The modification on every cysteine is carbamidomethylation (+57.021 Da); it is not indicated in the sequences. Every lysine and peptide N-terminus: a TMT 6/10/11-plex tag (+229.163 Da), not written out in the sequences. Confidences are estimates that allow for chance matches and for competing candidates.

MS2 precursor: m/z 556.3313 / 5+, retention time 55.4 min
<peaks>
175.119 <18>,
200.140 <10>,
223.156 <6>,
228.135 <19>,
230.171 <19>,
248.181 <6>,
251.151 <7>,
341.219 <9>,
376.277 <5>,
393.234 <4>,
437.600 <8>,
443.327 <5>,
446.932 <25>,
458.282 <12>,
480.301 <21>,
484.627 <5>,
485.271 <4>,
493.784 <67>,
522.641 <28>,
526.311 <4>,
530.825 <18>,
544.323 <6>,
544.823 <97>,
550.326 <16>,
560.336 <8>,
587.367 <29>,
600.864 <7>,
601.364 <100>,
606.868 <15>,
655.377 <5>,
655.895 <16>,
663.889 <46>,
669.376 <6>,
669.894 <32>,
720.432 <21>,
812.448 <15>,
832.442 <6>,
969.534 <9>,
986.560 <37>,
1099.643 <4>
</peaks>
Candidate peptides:
1. LDSGKELHINIIPNKQDR | 50%
2. LDSGKELHINLIPNKQDR | 50%
The sequence fits with Ile and with Leu.
Precursor neutral mass: 2776.620 Da
Assigned peaks for the first candidate:
<peaks>
175.119 <18> y1,
200.140 <10> internal IN-CO,
223.156 <6> internal LH-CO,
228.135 <19> internal IN,
230.171 <19> cleaved tag,
248.181 <6> unknown,
251.151 <7> internal LH,
341.219 <9> internal INI,
376.277 <5> unknown,
393.234 <4> unknown,
437.600 <8> unknown,
443.327 <5> unknown,
446.932 <25> b8+++,
458.282 <12> b2,
480.301 <21> b5++,
484.627 <5> b9+++,
485.271 <4> y6-NH3++,
493.784 <67> y6++,
522.641 <28> b10+++,
526.311 <4> y11+++,
530.825 <18> unknown,
544.323 <6> unknown,
544.823 <97> b6++,
550.326 <16> y7++,
560.336 <8> b11+++,
587.367 <29> unknown,
600.864 <7> unknown,
601.364 <100> b7++,
606.868 <15> y8++,
655.377 <5> y9-NH3++,
655.895 <16> unknown,
663.889 <46> y9++,
669.376 <6> unknown,
669.894 <32> b8++,
720.432 <21> y10++,
812.448 <15> internal PNKQD,
832.442 <6> unknown,
969.534 <9> y6-NH3,
986.560 <37> y6,
1099.643 <4> y7
</peaks>

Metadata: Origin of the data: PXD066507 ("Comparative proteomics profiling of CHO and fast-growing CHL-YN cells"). The biological material was derived from Cricetulus griseus. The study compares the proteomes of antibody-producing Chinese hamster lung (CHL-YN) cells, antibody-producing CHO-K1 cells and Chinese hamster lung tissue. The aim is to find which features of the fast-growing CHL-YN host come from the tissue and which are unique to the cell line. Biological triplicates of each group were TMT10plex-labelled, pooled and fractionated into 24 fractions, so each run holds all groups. Experimental condition: tmt channels: CHO-K1-IgG cells, CHL-YN-IgG cells, lung tissue (triplicates); fraction: 12. Proteins were cut into peptides with trypsin. Which instrument and fragmentation? Orbitrap Fusion Lumos and HCD.